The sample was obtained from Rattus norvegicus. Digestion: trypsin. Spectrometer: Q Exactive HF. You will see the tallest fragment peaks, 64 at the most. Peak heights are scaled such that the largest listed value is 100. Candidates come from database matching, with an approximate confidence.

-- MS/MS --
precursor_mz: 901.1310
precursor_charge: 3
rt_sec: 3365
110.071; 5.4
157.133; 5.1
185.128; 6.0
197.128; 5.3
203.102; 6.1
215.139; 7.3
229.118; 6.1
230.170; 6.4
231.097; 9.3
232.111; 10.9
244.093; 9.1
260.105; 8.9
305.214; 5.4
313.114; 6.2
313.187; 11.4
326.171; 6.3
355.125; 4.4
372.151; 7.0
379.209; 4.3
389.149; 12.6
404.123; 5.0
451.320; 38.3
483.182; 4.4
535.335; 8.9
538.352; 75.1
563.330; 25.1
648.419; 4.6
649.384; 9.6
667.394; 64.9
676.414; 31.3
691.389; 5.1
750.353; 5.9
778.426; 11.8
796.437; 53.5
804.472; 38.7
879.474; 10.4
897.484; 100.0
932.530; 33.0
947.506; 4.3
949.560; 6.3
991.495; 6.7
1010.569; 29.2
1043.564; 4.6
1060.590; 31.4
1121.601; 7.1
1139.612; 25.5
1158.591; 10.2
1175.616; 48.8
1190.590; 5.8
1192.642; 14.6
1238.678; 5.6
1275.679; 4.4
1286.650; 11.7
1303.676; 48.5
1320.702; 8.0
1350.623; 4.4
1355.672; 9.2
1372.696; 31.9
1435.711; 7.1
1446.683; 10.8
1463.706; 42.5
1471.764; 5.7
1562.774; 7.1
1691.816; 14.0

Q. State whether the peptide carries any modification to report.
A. Yes, modified as follows: carbamidomethylation on C12 and a TMTpro tag on K20.

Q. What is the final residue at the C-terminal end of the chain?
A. It is lysine (K).

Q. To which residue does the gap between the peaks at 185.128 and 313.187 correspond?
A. Gap of 128.059 observed, consistent with residue mass 128.059 for glutamine (Q).

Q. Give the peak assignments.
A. 110.071 is H immonium | 157.133 is a(2) | 185.128 is b(2) | 197.128 is internal-IT-18 | 203.102 is internal-TE-28 | 215.139 is internal-IT | 229.118 is internal-VE | 231.097 is internal-TE | 232.111 is internal-C[+57.0215]V-28 | 244.093 is internal-QD | 260.105 is internal-C[+57.0215]V | 305.214 is cleaved tag | 313.187 is b(3) | 372.151 is internal-QQD | 379.209 is internal-QIH | 389.149 is internal-C[+57.0215]VE | 404.123 is internal-DQC[+57.0215] | 451.320 is y(1) | 535.335 is a(5) | 538.352 is y(2) | 563.330 is b(5) | 648.419 is a(6) | 649.384 is y(3)-18 | 667.394 is y(3) | 676.414 is b(6) | 778.426 is y(4)-18 | 796.437 is y(4) | 804.472 is b(7) | 879.474 is y(5)-18 | 897.484 is y(5) | 932.530 is b(8) | 1010.569 is y(6) | 1043.564 is b(9)-17 | 1060.590 is b(9) | 1121.601 is y(7)-18 | 1139.612 is y(7) | 1158.591 is b(10)-17 | 1175.616 is b(10) | 1238.678 is y(8) | 1275.679 is a(11) | 1286.650 is b(11)-17 | 1303.676 is b(11) | 1435.711 is a(12) | 1446.683 is b(12)-17 | 1463.706 is b(12) | 1562.774 is b(13) | 1691.816 is b(14)

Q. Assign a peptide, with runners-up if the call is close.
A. LAQIHIQQQDQC[+57.0215]VEITEESK[+304.2071]
How sure: 99%